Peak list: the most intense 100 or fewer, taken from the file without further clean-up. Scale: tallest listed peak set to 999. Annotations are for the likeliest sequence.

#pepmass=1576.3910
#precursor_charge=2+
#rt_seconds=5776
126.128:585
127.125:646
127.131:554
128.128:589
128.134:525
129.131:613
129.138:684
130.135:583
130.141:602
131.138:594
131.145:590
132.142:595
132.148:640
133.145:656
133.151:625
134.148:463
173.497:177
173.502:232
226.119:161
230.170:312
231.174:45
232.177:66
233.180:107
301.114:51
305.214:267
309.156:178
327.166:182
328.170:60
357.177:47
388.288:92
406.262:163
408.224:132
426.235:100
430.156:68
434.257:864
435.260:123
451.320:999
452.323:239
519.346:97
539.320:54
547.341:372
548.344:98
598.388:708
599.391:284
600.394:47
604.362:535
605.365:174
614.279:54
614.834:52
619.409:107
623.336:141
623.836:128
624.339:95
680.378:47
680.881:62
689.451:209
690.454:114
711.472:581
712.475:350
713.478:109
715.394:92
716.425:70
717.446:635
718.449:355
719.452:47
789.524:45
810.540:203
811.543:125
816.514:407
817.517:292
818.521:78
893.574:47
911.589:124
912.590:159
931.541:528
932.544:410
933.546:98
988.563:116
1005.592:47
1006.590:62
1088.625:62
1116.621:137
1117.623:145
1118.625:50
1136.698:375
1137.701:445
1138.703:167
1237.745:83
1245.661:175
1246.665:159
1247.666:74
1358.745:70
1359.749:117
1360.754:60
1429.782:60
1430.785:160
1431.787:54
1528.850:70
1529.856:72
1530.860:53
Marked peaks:
- 451.320: y1
- 598.388: y2
- 711.472: y3
- 810.540: y4
- 911.589: y5
- 1136.698: y7
- 1237.745: y8
- 434.257: b1
- 547.341: b2
- 604.362: b3
- 717.446: b4
- 816.514: b5
- 931.541: b6
- 988.563: b7
- 1116.621: b8
- 1245.661: b9
- 1358.745: b10
- 1429.782: b11
- 1528.850: b12
- 893.574: y5-H2O
- 406.262: a1
- 519.346: a2
- 689.451: a4
- 1088.625: a8
- 226.119: int PQ
- 301.114: int DGQ
- 309.156: int TPQ-H2O
- 327.166: int TPQ
- 357.177: int AVAD
- 426.235: int PQTV
- 430.156: int DGQE
- 539.320: int PQTVL
- 305.214: cleaved tag
- 126.128: tag reporter
- 127.125: tag reporter
- 127.131: tag reporter
- 128.128: tag reporter
- 128.134: tag reporter
- 129.131: tag reporter
- 129.138: tag reporter
- 130.135: tag reporter
- 130.141: tag reporter
- 131.138: tag reporter
- 131.145: tag reporter
- 132.142: tag reporter
- 132.148: tag reporter
- 133.145: tag reporter
- 133.151: tag reporter
- 134.148: tag reporter
- 328.170: int TPQ iso1
- 435.260: b1 iso1
- 452.323: y1 iso1
- 548.344: b2 iso1
- 599.391: y2 iso1
- 600.394: y2 iso2
- 605.365: b3 iso1
- 690.454: a4 iso1
- 712.475: y3 iso1
- 713.478: y3 iso2
- 718.449: b4 iso1
- 719.452: b4 iso2
- 811.543: y4 iso1
- 817.517: b5 iso1
- 818.521: b5 iso2
- 932.544: b6 iso1
- 933.546: b6 iso2
- 1117.623: b8 iso1
- 1118.625: b8 iso2
- 1137.701: y7 iso1
- 1138.703: y7 iso2
- 1246.665: b9 iso1
- 1247.666: b9 iso2
- 1529.856: b12 iso1
- 1530.860: b12 iso2
Putative peptide: [TMTpro]-ELGLVDGQELAVADVTTPQTVLFK[TMTpro]
Estimated confidence: firm
Modifications: a TMTpro tag on the N-terminus and a TMTpro tag on K24; Theoretical neutral mass: 3150.7673 Da; Intensity explained: 89%; Bonds covered: 19 of 23; Protein's organism: Rattus norvegicus; Precursor neutral mass: 3150.767 Da; Order not fixed by the main ion series: A13-T16, P18-Q19

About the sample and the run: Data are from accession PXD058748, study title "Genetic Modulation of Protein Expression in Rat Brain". Organism: Rattus norvegicus. Sample conditions: material: whole brain. Proteolysis was carried out with trypsin. Spectra were recorded on Orbitrap Fusion using HCD fragmentation.